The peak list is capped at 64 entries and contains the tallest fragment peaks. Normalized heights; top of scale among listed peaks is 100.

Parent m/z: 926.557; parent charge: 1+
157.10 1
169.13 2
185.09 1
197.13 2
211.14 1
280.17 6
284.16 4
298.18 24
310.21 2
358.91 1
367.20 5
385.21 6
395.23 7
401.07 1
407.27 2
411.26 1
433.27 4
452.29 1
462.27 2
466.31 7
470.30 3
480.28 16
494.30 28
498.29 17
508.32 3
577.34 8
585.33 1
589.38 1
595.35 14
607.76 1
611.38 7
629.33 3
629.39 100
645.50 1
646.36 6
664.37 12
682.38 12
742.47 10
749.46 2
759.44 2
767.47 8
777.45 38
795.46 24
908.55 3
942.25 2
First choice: SPLPVTSLL
How sure: 50%
Not ruled out: SPLPVTSLI, 50%
Ion assignments (best match): 433.27 -> y4, 629.39 -> y6 +PV, 742.47 -> y7 +L, 185.09 -> b2 +SP, 298.18 -> b3 +L, 395.23 -> b4 +P, 494.30 -> b5 +V, 595.35 -> b6 +T, 682.38 -> b7 +S, 795.46 -> b8 +L, 611.38 -> y6-H2O, 577.34 -> b6-H2O, 664.37 -> b7-H2O, 777.45 -> b8-H2O, 157.10 -> a2, 466.31 -> a5, 767.47 -> a8, 908.55 -> precursor-H2O, 169.13 -> int. PV-CO, 197.13 -> int. PV, 211.14 -> int. PL, 310.21 -> int. LPV, 385.21 -> int. PVTS, 407.27 -> int. PLPV, 411.26 -> int. LPVT, 498.29 -> int. PVTSL, 508.32 -> int. PLPVT

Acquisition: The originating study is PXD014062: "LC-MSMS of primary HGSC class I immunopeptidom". The sample was obtained from Homo sapiens. Tumor homogenized in CHAPS lysis buffer; MHC class I peptides immunoprecipitated with W6/32 antibody beads, dried; nano-LC C18 56-min gradient on Q Exactive HF, data-dependent top-20 MS/MS. Experimental condition: material: ovarian tumor tissue; clinical group: high-grade serous ovarian carcinoma; extract: MHC class I immunoprecipitated peptides (W6/32). There was no protease digestion in this experiment. MS/MS acquired on Q Exactive HF.